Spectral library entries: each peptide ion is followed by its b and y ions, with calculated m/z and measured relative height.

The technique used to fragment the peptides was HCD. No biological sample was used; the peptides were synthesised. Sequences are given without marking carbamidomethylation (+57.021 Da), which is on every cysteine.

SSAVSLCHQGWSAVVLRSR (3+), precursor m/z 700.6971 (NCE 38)
* peak 175.0713 181 <b2>
* peak 175.1190 370 <y1>
* peak 246.1084 356 <b3>
* peak 262.1510 79 <y2>
* peak 345.1768 56 <b4>
* peak 418.2521 41 <y3>
* peak 432.2089 51 <b5>
* peak 531.3362 37 <y4>
* peak 565.8251 282 <y10²⁺>
* peak 629.8544 307 <y11²⁺>
* peak 698.3839 484 <y12²⁺>
* peak 778.3992 630 <y13²⁺>
* peak 834.9412 316 <y14²⁺>
* peak 878.4572 999 <y15²⁺>
* peak 887.5421 70 <y8>
* peak 919.9702 83 <b17²⁺>
* peak 927.9914 283 <y16²⁺>
* peak 963.5099 165 <y17²⁺>
* peak 1130.6429 87 <y10>

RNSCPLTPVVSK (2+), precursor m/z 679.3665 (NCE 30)
* peak 147.1128 283 <y1>
* peak 234.1448 872 <y2>
* peak 333.2133 403 <y3>
* peak 415.2029 346 <b7²⁺>
* peak 463.7293 117 <b8²⁺>
* peak 513.2635 134 <b9²⁺>
* peak 518.2140 122 <b4>
* peak 529.3344 522 <y5>
* peak 562.7977 38 <b10²⁺>
* peak 606.3137 36 <b11²⁺>
* peak 728.3508 220 <b6>
* peak 829.3985 999 <b7>
* peak 1025.5197 722 <b9>
* peak 1124.5881 616 <b10>
* peak 1211.6201 249 <b11>

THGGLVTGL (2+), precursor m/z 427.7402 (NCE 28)
* peak 132.1019 761 <y1>
* peak 189.1234 999 <y2>
* peak 239.1139 266 <b2>
* peak 290.1711 292 <y3>
* peak 296.1353 52 <b3>
* peak 333.6821 46 <b7²⁺>
* peak 353.1568 77 <b4>
* peak 466.2408 643 <b5>
* peak 565.3093 651 <b6>
* peak 666.3569 292 <b7>
* peak 723.3784 349 <b8>

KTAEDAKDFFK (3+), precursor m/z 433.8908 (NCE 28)
* peak 147.1128 278 <y1>
* peak 230.1499 25 <b2>
* peak 294.1812 147 <y2>
* peak 301.1870 17 <b3>
* peak 342.6894 134 <y5²⁺>
* peak 378.2080 999 <y6²⁺>
* peak 430.2114 64 <b8²⁺>
* peak 435.7214 71 <y7²⁺>
* peak 441.2496 214 <y3>
* peak 500.2427 154 <y8²⁺>
* peak 503.7456 77 <b9²⁺>
* peak 535.7613 350 <y9²⁺>
* peak 545.2566 352 <b5>
* peak 556.2766 605 <y4>
* peak 577.2798 133 <b10²⁺>
* peak 586.2852 790 <y10²⁺>
* peak 616.2937 67 <b6>
* peak 684.3715 162 <y5>
* peak 744.3887 21 <b7>
* peak 755.4086 102 <y6>
* peak 859.4156 20 <b8>
* peak 870.4356 183 <y7>
* peak 999.4782 171 <y8>
* peak 1006.4840 13 <b9>
* peak 1070.5153 33 <y9>

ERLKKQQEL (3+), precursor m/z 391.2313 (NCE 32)
* peak 132.1019 999 <y1>
* peak 143.5791 15 <b2²⁺>
* peak 286.1510 540 <b2>
* peak 328.2161 190 <b5²⁺>
* peak 392.2454 688 <b6²⁺>
* peak 399.2350 320 <b3>
* peak 456.2747 596 <b7²⁺>
* peak 520.7960 450 <b8²⁺>
* peak 527.3300 671 <b4>
* peak 655.4250 364 <b5>
* peak 783.4835 118 <b6>